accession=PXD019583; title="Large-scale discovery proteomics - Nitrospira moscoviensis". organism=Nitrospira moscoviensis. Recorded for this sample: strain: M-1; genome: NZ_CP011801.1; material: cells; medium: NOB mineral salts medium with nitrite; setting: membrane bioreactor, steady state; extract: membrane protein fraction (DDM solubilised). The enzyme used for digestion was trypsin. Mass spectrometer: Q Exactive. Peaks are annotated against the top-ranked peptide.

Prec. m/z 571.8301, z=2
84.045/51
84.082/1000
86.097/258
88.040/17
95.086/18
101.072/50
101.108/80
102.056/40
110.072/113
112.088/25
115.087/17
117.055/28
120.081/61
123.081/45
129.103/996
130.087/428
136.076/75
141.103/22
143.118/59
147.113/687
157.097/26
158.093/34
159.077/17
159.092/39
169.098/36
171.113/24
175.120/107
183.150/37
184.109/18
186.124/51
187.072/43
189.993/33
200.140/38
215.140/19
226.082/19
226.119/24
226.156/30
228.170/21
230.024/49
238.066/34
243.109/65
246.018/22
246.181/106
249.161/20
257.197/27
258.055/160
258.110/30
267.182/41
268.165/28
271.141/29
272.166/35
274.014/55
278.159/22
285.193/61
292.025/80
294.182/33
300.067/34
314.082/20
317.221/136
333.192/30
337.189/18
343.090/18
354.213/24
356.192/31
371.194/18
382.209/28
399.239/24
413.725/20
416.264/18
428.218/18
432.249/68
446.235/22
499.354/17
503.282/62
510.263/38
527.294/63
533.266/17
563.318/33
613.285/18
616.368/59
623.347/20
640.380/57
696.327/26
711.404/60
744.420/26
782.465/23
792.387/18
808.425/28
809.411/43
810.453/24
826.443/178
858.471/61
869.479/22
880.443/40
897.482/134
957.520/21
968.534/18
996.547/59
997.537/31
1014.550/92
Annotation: [(147.113, "y1"), (246.181, "y2"), (317.221, "y3"), (432.249, "y4"), (503.282, "y5"), (616.368, "y6"), (744.420, "y7"), (858.471, "y8"), (1014.550, "y10"), (186.124, "b2"), (285.193, "b3"), (399.239, "b4"), (527.294, "b5"), (640.380, "b6"), (826.443, "b8"), (413.725, "b8++"), (897.482, "b9"), (996.547, "b10"), (129.103, "y1-H2O"), (130.087, "y1-NH3"), (228.170, "y2-H2O"), (997.537, "y10-NH3"), (169.098, "b2-NH3"), (267.182, "b3-H2O"), (268.165, "b3-NH3"), (382.209, "b4-NH3"), (510.263, "b5-NH3"), (623.347, "b6-NH3"), (808.425, "b8-H2O"), (809.411, "b8-NH3"), (880.443, "b9-NH3"), (101.108, "a1"), (257.197, "a3"), (563.318, "precursor-NH3++"), (143.118, "internal-AV-CO"), (157.097, "internal-GV"), (159.077, "internal-AD-CO"), (171.113, "internal-AV"), (187.072, "internal-AD"), (243.109, "internal-NQ"), (258.110, "internal-ADA"), (271.141, "internal-GVN"), (356.192, "internal-NQL"), (371.194, "internal-LADA"), (84.045, "immonium Q-NH3"), (84.082, "immonium K-NH3"), (86.097, "immonium L/I"), (88.040, "immonium D"), (101.072, "immonium Q")]
Peptide candidates:
  KGVNQLADAVK, 99%
Mods: none
Molecular formula: C49H87N15O16
Theoretical neutral mass: 1141.6455 Da
Precursor error: +0.1 ppm
Share of listed intensity explained: 75%
Organism: Nitrospira moscoviensis
Precursor neutral mass: 1141.646 Da
Stretches of unproven order: none